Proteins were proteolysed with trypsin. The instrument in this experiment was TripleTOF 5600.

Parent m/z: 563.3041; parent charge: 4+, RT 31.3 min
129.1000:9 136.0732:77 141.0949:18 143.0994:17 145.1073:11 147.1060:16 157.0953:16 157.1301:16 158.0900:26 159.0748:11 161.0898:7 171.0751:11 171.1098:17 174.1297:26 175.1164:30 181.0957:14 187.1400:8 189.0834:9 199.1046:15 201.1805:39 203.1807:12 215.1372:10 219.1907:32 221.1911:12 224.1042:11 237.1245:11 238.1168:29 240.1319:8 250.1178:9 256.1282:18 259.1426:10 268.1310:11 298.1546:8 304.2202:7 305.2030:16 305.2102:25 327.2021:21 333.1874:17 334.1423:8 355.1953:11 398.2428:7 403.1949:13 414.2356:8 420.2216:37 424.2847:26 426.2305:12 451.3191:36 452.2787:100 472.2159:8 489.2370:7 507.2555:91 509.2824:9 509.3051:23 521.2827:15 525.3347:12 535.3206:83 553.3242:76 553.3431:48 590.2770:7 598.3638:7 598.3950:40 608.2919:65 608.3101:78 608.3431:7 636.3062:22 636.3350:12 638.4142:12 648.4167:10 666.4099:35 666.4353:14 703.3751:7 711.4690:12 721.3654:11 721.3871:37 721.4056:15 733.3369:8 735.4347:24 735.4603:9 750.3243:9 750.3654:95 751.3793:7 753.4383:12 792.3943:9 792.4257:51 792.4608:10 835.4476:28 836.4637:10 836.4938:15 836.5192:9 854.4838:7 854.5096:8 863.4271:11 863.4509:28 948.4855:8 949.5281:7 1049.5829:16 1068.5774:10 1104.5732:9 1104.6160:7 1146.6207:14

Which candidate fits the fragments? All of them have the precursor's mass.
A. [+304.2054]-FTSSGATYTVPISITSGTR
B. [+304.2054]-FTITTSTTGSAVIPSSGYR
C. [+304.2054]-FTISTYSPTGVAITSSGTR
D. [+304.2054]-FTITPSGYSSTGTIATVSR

C, that is, [+304.2054]-FTISTYSPTGVAITSSGTR. Tally of matched b and y ions: 6 for A, 5 for B, 14 for C and 4 for D.

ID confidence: very strong, 99%
Fragment matches: 175.12 (y1); 333.19 (y3); 420.22 (y4); 507.26 (y5); 608.29 (y6); 721.39 (y7); 792.43 (y8); 1146.62 (y12); 452.28 (b1); 553.32 (b2); 666.41 (b3); 753.44 (b4); 854.48 (b5); 1104.57 (b7); 158.09 (y1-NH3); 259.14 (y2-NH3); 403.19 (y4-NH3); 489.24 (y5-H2O); 703.38 (y7-H2O); 608.31 (y13-H2O²⁺); 535.32 (b2-H2O); 735.43 (b4-H2O); 836.49 (b5-H2O); 424.28 (a1); 525.33 (a2); 638.41 (a3); 129.10 (GV-CO internal); 157.10 (GV internal); 159.07 (TG internal); 181.10 (PT-H2O internal); 199.10 (PT internal); 215.14 (TI internal); 238.12 (PTG-H2O internal); 256.13 (PTG internal); 355.20 (PTGV internal); 426.23 (PTGVA internal); 136.07 (imm(Y)); 305.21 (tag ion)